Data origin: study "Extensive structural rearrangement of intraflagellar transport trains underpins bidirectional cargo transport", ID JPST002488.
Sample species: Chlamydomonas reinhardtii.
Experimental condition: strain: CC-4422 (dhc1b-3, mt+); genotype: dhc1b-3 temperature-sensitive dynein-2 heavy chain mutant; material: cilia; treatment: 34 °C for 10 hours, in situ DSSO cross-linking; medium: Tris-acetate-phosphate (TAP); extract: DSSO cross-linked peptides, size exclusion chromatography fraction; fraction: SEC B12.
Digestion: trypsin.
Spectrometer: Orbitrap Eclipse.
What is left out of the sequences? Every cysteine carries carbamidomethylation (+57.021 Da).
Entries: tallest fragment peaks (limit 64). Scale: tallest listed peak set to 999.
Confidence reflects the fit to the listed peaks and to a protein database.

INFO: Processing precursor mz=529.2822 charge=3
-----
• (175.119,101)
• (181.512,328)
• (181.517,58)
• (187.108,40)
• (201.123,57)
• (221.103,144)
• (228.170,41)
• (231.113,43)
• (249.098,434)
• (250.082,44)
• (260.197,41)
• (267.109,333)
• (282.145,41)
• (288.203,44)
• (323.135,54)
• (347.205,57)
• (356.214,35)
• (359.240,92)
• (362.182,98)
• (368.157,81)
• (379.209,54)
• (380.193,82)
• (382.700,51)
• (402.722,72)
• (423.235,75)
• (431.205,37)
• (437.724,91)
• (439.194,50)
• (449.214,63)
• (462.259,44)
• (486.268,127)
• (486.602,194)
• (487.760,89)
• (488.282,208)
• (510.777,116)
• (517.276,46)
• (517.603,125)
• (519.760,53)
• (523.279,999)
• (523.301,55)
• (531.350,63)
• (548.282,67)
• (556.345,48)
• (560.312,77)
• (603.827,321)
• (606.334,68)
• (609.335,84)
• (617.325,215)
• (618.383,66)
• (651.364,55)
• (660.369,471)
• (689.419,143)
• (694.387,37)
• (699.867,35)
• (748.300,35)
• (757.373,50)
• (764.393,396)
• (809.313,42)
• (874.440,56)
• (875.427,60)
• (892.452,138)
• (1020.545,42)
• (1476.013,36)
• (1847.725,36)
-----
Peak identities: 523.279 (precursor-H2O³⁺); 660.369 (y11²⁺); 249.098 (b2-H2O); 764.393 (y6); 267.109 (b2); 603.827 (y10²⁺); 617.325 (y5); 488.282 (y4); 486.602 (y12³⁺ isotope); 892.452 (y7); 486.268 (y12³⁺); 510.777 (y8²⁺); 175.119 (y1); 362.182 (b3-H2O); 359.240 (y3); 437.724 (y7-H2O²⁺); 380.193 (b3); 560.312 (y9²⁺); 402.722 (b7-H2O²⁺); 548.282 (b5-H2O); 449.214 (b4-H2O); 875.427 (y7-NH3); 201.123 (int. LS); 874.440 (y7-H2O); 651.364 (y11-H2O²⁺); 382.700 (y6²⁺); 288.203 (y2); 1020.545 (y8); 228.170 (int. VK); 187.108 (int. SV); 694.387 (b6)
First choice: EHLSVKQFEEALR (almost certain, 99%)
Molecular formula: C70H112N20O22
Intensity explained: 70%
Source protein: Uncharacterized protein (CHLRE_10g458700v5, A0A2K3DBR2)
Location: 40-52
Stretches of unproven order: none